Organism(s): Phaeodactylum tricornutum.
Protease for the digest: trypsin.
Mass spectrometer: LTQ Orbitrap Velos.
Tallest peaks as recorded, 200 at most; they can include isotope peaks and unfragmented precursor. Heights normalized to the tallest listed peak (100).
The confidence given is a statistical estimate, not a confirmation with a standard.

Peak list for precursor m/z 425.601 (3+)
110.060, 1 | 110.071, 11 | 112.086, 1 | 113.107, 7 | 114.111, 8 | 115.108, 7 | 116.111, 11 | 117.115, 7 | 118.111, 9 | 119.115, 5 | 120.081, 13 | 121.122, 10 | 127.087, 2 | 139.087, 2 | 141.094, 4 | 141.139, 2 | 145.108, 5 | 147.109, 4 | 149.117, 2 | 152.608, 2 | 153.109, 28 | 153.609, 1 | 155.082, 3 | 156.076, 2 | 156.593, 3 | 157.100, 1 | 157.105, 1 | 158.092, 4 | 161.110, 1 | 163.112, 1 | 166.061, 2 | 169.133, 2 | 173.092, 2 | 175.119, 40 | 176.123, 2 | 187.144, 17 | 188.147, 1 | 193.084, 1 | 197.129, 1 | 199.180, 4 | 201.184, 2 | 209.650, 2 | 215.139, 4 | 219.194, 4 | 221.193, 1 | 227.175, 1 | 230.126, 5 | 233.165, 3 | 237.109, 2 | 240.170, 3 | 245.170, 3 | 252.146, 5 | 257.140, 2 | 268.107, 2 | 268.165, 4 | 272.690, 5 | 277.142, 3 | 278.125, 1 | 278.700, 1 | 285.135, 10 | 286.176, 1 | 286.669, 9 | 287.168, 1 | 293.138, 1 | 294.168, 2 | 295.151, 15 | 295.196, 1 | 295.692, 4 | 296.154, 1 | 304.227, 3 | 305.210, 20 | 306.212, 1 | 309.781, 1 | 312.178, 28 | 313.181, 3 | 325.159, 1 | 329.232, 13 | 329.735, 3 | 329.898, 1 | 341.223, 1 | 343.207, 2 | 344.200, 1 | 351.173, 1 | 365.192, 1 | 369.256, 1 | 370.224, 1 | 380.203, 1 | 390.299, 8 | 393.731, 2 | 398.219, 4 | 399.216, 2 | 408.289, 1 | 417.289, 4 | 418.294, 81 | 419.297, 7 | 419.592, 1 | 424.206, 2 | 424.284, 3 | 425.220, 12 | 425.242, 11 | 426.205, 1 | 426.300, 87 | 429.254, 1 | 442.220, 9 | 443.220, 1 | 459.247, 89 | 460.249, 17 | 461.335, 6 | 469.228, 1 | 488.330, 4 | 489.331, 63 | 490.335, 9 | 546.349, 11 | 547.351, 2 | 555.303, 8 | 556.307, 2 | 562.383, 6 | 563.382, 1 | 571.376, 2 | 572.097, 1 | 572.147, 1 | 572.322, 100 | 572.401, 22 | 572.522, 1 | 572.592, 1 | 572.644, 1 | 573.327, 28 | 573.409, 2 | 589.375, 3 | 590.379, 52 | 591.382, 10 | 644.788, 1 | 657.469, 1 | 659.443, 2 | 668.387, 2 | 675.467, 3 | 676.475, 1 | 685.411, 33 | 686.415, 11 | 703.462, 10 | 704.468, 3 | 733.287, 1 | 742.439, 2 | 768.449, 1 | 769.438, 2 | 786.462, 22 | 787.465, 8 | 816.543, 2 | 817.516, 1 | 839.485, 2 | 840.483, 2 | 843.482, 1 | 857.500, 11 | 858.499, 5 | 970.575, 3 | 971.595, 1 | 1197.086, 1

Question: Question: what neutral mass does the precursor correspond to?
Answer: Computed: 1273.781 Da. Method: (m/z − 1.00728) × 3.

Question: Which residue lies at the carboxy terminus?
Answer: Arginine (R).

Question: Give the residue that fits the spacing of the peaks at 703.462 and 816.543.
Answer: The gap amounts to 113.081; the matching residue is leucine or isoleucine (L/I) at residue mass 113.084.

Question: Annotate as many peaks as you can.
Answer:
  175.119 y1 +R
  312.178 y2 +H
  156.593 y2²⁺
  459.247 y3 +F
  230.126 y3²⁺
  572.322 y4 +L
  286.669 y4²⁺
  685.411 y5 +I
  343.207 y5²⁺
  786.462 y6 +T
  393.731 y6²⁺
  857.500 y7 +A
  429.254 y7²⁺
  418.294 b1 +[+304.2054]-L
  489.331 b2 +A
  590.379 b3 +T
  703.462 b4 +I
  816.543 b5 +L
  158.092 y1-NH3
  294.168 y2-H2O
  295.151 y2-NH3
  442.220 y3-NH3
  555.303 y4-NH3
  668.387 y5-NH3
  768.449 y6-H2O
  769.438 y6-NH3
  839.485 y7-H2O
  390.299 a1
  461.335 a2
  562.383 a3
  675.467 a4
  419.592 precursor-H2O³⁺
  155.082 int. AT-H2O
  173.092 int. AT
  187.144 int. TI-CO
  197.129 int. TI-H2O
  199.180 int. IL-CO
  215.139 int. TI
  227.175 int. IL
  257.140 int. FH-CO
  268.165 int. ATI-H2O
  285.135 int. FH
  286.176 int. ATI
  398.219 int. LFH
  110.071 immonium H
  112.086 immonium R-NH3
  305.210 cleaved tag
  113.107 reporter
  114.111 reporter
  115.108 reporter
  116.111 reporter
  117.115 reporter
  118.111 reporter
  119.115 reporter
  121.122 reporter
  176.123 y1+i
  188.147 int. TI-CO+i
  287.168 y4²⁺+i
  296.154 y2-NH3+i
  306.212 cleaved tag+i
  313.181 y2+i
  419.297 b1+i
  443.220 y3-NH3+i
  460.249 y3+i
  490.335 b2+i
  556.307 y4-NH3+i
  563.382 a3+i
  591.382 b3+i
  676.475 a4+i
  686.415 y5+i
  704.468 b4+i
  787.465 y6+i
  840.483 y7-H2O+i
  858.499 y7+i

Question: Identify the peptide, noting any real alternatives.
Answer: [+304.2054]-LATILFHR (prob. 99%)

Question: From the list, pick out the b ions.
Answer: b1, b2, b3, b4 and b5.

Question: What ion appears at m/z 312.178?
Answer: For m/z 312.178, the assignment is y2: the last 2 residues (HR), charge 1+.